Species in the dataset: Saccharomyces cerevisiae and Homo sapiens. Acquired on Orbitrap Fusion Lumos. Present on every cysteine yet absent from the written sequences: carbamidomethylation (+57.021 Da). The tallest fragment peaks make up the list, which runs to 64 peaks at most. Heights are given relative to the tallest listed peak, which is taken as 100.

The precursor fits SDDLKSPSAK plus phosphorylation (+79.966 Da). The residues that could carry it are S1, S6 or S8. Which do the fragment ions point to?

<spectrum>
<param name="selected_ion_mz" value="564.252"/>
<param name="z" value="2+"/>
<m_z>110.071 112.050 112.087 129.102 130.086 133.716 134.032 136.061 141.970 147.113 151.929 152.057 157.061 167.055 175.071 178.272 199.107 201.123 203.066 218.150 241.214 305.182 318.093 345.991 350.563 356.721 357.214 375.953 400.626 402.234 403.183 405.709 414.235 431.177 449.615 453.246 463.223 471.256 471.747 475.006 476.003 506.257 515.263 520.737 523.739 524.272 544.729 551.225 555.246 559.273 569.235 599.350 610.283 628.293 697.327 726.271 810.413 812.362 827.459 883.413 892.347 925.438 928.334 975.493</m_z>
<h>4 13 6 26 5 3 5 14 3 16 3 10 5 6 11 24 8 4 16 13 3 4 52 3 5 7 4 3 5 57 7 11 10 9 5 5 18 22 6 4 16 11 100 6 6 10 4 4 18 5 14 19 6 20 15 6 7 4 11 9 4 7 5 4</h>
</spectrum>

The site is S6, and the peptide is written SDDLKS[Phospho]PSAK. Checked against y_3 at 305.182, y_4 at 402.234 and b_6 at 726.271: S6 fits, no fit for S8. Fits S6, not S1: b_2 at 203.066, b_3 at 318.093 and y_8++ at 463.223.

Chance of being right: 0.99
Peaks accounted for: 129.102 y_1-H2O, 130.086 y_1-NH3, 147.113 y_1, 175.071 a_2, 201.123 y_2-NH3, 203.066 b_2, 218.150 y_2, 305.182 y_3, 318.093 b_3, 356.721 y_7-H3PO4++, 357.214 int DLK, 402.234 y_4, 403.183 a_4, 405.709 y_7++, 414.235 y_8-H3PO4++, 431.177 b_4, 463.223 y_8++, 471.256 y_5-H3PO4, 471.747 y_9-H3PO4++, 515.263 parent-H3PO4++, 520.737 y_9++, 551.225 y_5-H2O, 555.246 parent-H2O++, 559.273 b_5, 569.235 y_5, 599.350 y_6-H3PO4, 628.293 b_6-H3PO4, 697.327 y_6, 726.271 b_6, 810.413 y_7, 827.459 y_8-H3PO4, 883.413 b_9-H3PO4, 892.347 b_8-H2O, 925.438 y_8